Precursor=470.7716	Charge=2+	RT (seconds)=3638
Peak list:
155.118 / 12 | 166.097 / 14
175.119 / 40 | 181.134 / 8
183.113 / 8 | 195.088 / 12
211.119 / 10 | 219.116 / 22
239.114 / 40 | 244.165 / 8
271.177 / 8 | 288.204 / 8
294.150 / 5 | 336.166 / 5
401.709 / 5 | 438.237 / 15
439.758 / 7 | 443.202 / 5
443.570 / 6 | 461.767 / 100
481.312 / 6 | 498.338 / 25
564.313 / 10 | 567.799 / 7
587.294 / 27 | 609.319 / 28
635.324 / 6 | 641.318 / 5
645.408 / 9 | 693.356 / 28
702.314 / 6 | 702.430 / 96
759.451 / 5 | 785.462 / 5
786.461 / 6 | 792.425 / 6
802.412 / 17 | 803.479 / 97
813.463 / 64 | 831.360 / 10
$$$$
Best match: HTGFPILR - near certain, 99%
Mods: none
Theoretical neutral mass: 939.5290 Da
Intensity explained: 58%
Species: Aquifex aeolicus
Marked peaks:
| m/z | ion |
|---|---|
| 175.119 | y1 |
| 211.119 | a2 |
| 239.114 | b2 |
| 271.177 | y2-NH3 |
| 288.204 | y2 |
| 443.202 | b4 |
| 461.767 | precursor-H2O++ |
| 481.312 | y4-NH3 |
| 498.338 | y4 |
| 635.324 | b6-H2O |
| 645.408 | y5 |
| 702.430 | y6 |
| 785.462 | y7-H2O |
| 786.461 | y7-NH3 |
| 803.479 | y7 |

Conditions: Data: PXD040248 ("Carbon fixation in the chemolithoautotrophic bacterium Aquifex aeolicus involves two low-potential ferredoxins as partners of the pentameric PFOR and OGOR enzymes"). Origin (species): Aquifex aeolicus. The sample: strain: VF5; material: cells; medium: SME mineral medium with H2/CO2 and thiosulfate; time: late exponential phase; extract: soluble fraction. Digestion protease: trypsin. Spectra were acquired by HCD fragmentation; the instrument was Q Exactive.